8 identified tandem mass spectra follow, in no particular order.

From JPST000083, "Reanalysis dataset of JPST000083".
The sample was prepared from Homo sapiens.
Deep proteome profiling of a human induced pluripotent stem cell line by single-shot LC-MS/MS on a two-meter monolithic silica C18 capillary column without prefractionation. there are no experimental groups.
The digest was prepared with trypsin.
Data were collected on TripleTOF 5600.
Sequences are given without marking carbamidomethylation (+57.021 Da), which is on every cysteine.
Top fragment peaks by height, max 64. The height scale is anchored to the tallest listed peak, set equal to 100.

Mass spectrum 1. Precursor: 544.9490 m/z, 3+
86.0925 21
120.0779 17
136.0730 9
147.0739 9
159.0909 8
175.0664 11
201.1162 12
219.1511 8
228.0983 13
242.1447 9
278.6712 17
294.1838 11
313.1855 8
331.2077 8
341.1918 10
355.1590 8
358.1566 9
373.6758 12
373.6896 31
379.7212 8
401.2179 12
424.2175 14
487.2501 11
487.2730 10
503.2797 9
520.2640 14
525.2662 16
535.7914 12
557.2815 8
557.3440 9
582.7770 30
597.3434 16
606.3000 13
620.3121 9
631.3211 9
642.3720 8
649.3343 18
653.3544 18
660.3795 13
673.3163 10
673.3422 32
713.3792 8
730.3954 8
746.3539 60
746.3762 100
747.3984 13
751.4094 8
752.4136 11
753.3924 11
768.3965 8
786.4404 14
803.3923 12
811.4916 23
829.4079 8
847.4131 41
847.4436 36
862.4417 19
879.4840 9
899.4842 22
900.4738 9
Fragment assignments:
147.0739: a2
159.0909: immonium W
228.0983: b3-H2O
373.6896: y7++
401.2179: internal-WLT
424.2175: y8++
487.2501: b5
520.2640: y5
673.3422: b6
746.3762: y7
768.3965: b7-H2O
829.4079: y8-H2O
847.4131: y8
Possible peptides:
1. SSALQWLTPEQTSGK 90%
Modifications: none; Precursor mass error: +5.9 ppm; Taxon: Homo sapiens; Precursor neutral mass: 1631.825 Da

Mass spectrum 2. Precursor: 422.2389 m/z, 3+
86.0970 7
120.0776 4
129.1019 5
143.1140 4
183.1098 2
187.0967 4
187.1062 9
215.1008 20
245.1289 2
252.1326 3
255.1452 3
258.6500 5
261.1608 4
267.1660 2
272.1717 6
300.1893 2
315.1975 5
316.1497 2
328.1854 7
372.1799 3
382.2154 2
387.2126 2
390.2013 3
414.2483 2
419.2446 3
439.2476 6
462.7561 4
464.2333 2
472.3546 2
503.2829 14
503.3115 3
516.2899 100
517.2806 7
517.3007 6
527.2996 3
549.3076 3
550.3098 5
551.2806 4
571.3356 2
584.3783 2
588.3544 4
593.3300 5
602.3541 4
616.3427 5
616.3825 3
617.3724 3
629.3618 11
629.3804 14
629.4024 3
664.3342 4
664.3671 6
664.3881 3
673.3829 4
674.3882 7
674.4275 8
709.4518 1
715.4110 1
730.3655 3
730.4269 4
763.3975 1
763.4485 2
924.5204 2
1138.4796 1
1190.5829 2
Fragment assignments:
86.0970: immonium L/I
255.1452: y2-NH3
261.1608: b2
272.1717: y2
382.2154: y7++
517.2806: y5
616.3427: y6
730.4269: b6-H2O
763.3975: y7
Possible peptides:
1. LFLQFVTGSPR 90%
Modifications: none; Precursor mass error: -2.1 ppm; Taxon: Homo sapiens; Precursor neutral mass: 1263.695 Da

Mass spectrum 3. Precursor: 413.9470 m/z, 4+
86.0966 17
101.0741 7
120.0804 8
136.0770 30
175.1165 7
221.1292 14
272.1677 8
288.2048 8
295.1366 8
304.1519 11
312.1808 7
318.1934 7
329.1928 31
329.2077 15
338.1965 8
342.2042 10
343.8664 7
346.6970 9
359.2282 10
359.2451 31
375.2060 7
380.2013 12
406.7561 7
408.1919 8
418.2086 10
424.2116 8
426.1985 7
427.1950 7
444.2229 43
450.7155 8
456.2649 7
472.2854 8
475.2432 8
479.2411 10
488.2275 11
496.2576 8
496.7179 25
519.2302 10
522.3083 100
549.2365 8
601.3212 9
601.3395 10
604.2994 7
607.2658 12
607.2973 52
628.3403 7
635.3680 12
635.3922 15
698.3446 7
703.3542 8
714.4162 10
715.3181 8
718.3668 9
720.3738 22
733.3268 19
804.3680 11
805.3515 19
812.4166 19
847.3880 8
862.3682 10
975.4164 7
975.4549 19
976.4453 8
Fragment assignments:
86.0966: immonium L/I
120.0804: immonium F
136.0770: immonium Y
175.1165: y1
272.1677: y2
295.1366: y5-H2O++
329.1928: y3
427.1950: y4-NH3
444.2229: y4
450.7155: b8-H2O++
488.2275: b9++
847.3880: b7
975.4549: b9
Possible peptides:
1. IFRDGEEAGAYDGPR 90%
Modifications: none; Precursor mass error: -0.1 ppm; Taxon: Homo sapiens; Precursor neutral mass: 1651.759 Da

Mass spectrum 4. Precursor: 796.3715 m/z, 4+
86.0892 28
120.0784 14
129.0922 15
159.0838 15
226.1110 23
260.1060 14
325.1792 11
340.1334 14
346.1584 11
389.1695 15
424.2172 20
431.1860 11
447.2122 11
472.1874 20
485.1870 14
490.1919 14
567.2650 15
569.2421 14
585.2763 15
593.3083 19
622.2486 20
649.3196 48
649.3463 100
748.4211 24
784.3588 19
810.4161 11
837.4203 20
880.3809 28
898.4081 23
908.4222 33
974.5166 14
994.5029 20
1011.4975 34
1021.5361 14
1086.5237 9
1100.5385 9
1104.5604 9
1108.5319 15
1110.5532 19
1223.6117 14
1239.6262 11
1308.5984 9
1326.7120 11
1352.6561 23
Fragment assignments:
120.0784: immonium F
424.2172: y3
490.1919: b5-H2O
649.3196: y5
784.3588: b7
880.3809: b8-H2O
898.4081: b8
908.4222: y7
1011.4975: b9
1108.5319: y9
1110.5532: b10
1308.5984: b12-H2O
Possible peptides:
1. FGSSEIYNIVESFEEVEDSLCVPQYNK 90%
Modifications: only the fixed ones; Precursor mass error: +4.1 ppm; Taxon: Homo sapiens; Precursor neutral mass: 3181.457 Da

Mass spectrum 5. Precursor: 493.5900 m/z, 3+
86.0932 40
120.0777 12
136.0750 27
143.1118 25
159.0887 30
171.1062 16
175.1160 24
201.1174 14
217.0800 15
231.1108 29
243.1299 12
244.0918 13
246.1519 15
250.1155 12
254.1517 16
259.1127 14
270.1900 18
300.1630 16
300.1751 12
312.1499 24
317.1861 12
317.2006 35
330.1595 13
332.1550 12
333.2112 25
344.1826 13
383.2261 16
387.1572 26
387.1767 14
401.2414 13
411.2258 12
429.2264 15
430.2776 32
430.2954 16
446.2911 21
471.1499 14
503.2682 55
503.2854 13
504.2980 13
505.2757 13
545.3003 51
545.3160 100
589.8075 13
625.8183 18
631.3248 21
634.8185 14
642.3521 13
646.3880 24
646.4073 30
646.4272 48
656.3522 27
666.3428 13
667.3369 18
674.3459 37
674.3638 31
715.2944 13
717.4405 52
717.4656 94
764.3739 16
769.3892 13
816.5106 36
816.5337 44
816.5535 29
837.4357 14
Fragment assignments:
86.0932: immonium L/I
136.0750: immonium Y
175.1160: y1
217.0800: b2
246.1519: y2
300.1630: y3-NH3
312.1499: b3-H2O
317.1861: y3
330.1595: b3
411.2258: b4-H2O
429.2264: b4
430.2776: y4
545.3003: y5
642.3521: b6
666.3428: y12-H2O++
674.3459: y6
Possible peptides:
1. ESLVVNYEDLAAR 99%
Modifications: none; Precursor mass error: +4.7 ppm; Taxon: Homo sapiens; Precursor neutral mass: 1477.748 Da

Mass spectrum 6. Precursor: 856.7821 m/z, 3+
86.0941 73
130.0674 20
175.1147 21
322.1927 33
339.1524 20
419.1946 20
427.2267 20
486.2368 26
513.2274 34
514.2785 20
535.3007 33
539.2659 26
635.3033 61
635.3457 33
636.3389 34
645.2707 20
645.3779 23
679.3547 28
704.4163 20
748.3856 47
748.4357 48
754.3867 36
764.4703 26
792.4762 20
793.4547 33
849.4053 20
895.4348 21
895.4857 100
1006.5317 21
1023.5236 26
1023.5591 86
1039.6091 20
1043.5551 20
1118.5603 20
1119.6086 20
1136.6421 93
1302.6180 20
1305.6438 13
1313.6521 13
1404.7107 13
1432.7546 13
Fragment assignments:
86.0941: immonium L/I
322.1927: y2
419.1946: b4
635.3033: y5
679.3547: b6
748.3856: y6
895.4857: y7
1023.5236: y8
1118.5603: b10
1119.6086: y9-NH3
1432.7546: y11-H2O
Possible peptides:
1. FPSSFLLPDNWQLQFIPSEFR 90%
Modifications: none; Precursor mass error: +15.4 ppm; Taxon: Homo sapiens; Precursor neutral mass: 2567.324 Da

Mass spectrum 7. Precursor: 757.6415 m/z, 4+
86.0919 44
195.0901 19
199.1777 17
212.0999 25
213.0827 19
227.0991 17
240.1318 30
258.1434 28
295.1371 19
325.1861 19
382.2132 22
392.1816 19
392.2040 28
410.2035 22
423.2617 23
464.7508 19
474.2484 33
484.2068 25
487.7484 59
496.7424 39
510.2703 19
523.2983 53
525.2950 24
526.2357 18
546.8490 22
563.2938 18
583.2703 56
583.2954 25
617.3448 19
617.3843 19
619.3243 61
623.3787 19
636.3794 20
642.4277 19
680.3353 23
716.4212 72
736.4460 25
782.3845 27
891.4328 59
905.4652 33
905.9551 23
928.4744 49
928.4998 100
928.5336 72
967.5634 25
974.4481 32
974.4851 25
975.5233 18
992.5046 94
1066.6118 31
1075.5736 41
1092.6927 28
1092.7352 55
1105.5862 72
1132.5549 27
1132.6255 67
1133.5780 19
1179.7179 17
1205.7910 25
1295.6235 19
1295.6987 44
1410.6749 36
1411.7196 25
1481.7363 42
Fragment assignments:
410.2035: internal-PPNT
423.2617: y3
464.7508: y8++
484.2068: internal-PEEQ
583.2703: b5
617.3448: y5
619.3243: internal-PDVGHL
636.3794: internal-PPNTLI
680.3353: b6
716.4212: y6
891.4328: b8
905.4652: y17++
928.4998: y8
974.4481: b9-H2O
1075.5736: y9
1295.6235: y11
1410.6749: y12
1481.7363: y13
Possible peptides:
1. VPEEQPPNTLIGSLAADYGFPDVGHLYK 90%
Modifications: none; Precursor mass error: +11.3 ppm; Taxon: Homo sapiens; Precursor neutral mass: 3026.537 Da

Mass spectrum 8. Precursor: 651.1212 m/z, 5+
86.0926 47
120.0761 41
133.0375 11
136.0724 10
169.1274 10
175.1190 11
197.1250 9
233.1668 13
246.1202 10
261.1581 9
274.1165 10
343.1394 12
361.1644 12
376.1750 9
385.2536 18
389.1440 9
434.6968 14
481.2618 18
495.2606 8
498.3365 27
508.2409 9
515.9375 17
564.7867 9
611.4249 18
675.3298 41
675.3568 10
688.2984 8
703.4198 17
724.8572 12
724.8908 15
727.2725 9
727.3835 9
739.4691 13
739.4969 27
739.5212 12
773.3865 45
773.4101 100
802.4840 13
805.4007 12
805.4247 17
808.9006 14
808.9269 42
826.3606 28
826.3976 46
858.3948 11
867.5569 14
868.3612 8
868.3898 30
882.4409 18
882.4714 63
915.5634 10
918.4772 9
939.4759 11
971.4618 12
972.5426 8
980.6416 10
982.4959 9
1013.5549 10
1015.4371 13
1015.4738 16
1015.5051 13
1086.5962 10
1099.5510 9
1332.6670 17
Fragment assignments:
175.1190: y1
434.6968: b8++
481.2618: y7++
675.3298: y10++
688.2984: b12++
724.8572: y11++
773.3865: y12++
805.4007: y6
808.9006: y13++
868.3612: b8
882.4409: y14++
982.4959: y16++
1015.4371: b9
Possible peptides:
1. NCHAGTQVFLCSLFAPVCLDRPIYPCR 90%
Modifications: only the fixed ones; Precursor mass error: +12.3 ppm; Taxon: Homo sapiens; Precursor neutral mass: 3250.570 Da